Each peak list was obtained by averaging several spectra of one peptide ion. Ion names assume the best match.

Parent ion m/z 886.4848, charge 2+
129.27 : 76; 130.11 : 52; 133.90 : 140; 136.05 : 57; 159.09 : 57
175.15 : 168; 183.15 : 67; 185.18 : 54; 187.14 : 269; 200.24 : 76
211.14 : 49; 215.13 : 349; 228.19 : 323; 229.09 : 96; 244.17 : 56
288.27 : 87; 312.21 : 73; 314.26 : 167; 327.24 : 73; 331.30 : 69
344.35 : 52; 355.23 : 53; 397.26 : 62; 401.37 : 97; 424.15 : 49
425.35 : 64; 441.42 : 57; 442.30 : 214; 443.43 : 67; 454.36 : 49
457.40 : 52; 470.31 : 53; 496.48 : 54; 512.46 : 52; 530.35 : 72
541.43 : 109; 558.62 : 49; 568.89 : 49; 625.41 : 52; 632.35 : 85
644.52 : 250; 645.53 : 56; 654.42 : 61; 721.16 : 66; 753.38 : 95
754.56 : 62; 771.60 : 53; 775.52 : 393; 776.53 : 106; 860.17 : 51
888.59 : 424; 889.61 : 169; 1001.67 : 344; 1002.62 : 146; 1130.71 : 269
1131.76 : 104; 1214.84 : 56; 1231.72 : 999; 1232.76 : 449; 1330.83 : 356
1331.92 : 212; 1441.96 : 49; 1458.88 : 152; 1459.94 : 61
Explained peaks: [(175.15, "y1"), (288.27, "y2"), (401.37, "y3"), (530.35, "y4"), (644.52, "y5"), (775.52, "y6"), (888.59, "y7"), (1001.67, "y8"), (1130.71, "y9"), (1231.72, "y10"), (1330.83, "y11"), (1458.88, "y12"), (215.13, "b2"), (314.26, "b3"), (442.30, "b4"), (541.43, "b5"), (771.60, "b7"), (512.46, "y4-H2O"), (1441.96, "y12-NH3"), (425.35, "b4-NH3"), (625.41, "b6-NH3"), (753.38, "b7-H2O"), (187.14, "a2"), (443.43, "b4 13C"), (645.53, "y5 13C"), (776.53, "y6 13C"), (889.61, "y7 13C"), (1002.62, "y8 13C"), (1131.76, "y9 13C"), (1232.76, "y10 13C"), (1331.92, "y11 13C"), (1459.94, "y12 13C")]
Top hit: DVVQVTELLMNELLR (99%)
Modified residues: none

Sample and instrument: This sample is of Zea mays origin. The technique used to fragment the peptides was HCD. The fragment scans are low resolution (about ±0.5 m/z).